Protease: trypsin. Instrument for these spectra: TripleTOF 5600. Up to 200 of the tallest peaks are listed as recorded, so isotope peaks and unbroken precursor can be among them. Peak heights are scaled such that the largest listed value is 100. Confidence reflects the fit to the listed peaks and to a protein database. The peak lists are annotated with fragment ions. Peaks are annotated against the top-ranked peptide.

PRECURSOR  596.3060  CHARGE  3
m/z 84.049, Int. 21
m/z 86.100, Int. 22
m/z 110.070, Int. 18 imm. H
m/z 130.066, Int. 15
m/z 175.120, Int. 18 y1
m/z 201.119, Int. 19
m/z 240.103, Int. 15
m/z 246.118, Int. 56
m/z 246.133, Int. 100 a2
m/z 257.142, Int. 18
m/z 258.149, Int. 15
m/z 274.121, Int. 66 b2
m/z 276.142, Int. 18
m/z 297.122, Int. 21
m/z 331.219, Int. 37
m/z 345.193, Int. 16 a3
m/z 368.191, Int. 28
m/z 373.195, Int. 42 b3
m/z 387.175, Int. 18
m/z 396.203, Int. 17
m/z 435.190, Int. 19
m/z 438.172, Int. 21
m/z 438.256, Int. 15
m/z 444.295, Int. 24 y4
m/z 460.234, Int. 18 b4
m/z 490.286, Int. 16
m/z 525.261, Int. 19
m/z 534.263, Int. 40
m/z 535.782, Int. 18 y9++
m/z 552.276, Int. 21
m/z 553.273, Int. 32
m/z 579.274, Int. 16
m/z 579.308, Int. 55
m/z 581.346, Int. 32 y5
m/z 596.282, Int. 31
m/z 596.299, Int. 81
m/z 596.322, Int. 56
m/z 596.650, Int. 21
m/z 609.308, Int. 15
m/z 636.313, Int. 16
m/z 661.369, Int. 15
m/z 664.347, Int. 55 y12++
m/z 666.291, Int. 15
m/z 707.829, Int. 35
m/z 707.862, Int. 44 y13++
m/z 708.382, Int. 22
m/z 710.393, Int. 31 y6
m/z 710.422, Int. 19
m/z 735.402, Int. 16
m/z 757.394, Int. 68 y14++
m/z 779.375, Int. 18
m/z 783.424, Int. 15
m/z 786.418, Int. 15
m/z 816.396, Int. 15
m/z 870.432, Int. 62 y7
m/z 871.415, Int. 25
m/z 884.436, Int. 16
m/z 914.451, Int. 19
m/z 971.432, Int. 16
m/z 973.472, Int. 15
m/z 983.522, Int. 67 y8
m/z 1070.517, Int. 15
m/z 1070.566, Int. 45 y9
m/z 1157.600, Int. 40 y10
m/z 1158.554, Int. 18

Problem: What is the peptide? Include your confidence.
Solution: C(cam)LVSGLSSLC(cam)EHLGVR
ID confidence: 0.99

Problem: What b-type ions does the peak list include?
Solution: b2, b3 and b4.

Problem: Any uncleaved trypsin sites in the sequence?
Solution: Zero.

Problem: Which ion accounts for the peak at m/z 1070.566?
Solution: That peak, m/z 1070.566, is y9: the last 9 residues (SLCEHLGVR), charge 1+.

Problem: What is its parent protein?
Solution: Sec1 family domain-containing protein 2 (SCFD2, Q8WU76), residues 218 to 233.